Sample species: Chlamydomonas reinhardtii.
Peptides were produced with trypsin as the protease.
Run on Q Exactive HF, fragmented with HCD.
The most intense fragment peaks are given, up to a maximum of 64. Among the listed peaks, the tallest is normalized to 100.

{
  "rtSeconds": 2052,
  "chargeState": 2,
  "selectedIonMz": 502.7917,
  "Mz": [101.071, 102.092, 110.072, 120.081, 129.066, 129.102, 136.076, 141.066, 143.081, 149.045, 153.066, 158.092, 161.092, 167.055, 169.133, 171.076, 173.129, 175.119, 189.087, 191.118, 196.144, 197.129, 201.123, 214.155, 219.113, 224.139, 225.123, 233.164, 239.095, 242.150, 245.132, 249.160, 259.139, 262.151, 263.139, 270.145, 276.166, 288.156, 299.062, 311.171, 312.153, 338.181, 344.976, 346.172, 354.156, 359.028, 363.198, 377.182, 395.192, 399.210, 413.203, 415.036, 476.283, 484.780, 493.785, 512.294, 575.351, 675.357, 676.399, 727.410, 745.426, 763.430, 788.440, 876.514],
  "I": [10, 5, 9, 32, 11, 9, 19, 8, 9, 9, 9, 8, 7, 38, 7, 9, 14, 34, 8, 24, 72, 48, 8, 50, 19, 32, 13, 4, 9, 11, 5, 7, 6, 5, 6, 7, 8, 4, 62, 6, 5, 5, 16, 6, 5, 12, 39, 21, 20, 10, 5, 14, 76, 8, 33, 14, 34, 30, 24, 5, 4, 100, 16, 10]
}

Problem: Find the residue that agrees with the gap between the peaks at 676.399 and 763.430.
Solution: Taking the difference yields 87.031, in agreement with serine (S), residue mass 87.032.

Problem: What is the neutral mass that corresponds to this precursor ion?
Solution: M = (m/z − 1.00728) × 2 = 1003.569 Da.

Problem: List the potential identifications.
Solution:
1. QLSTVLSTR (confidence 0.99)

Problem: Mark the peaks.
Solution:
101.071 → a1
158.092 → y1-NH3
161.092 → internal ST-CO
171.076 → internal ST-H2O
173.129 → internal LS-CO
175.119 → y1
189.087 → internal ST
201.123 → internal LS
214.155 → a2
224.139 → b2-H2O
225.123 → b2-NH3
242.150 → b2
259.139 → y2-NH3
270.145 → internal STV-H2O
276.166 → y2
288.156 → internal STV
311.171 → b3-H2O
312.153 → b3-NH3
346.172 → y3-NH3
363.198 → y3
413.203 → b4-NH3
476.283 → y4
493.785 → precursor-H2O++
575.351 → y5
676.399 → y6
745.426 → y7-H2O
763.430 → y7
876.514 → y8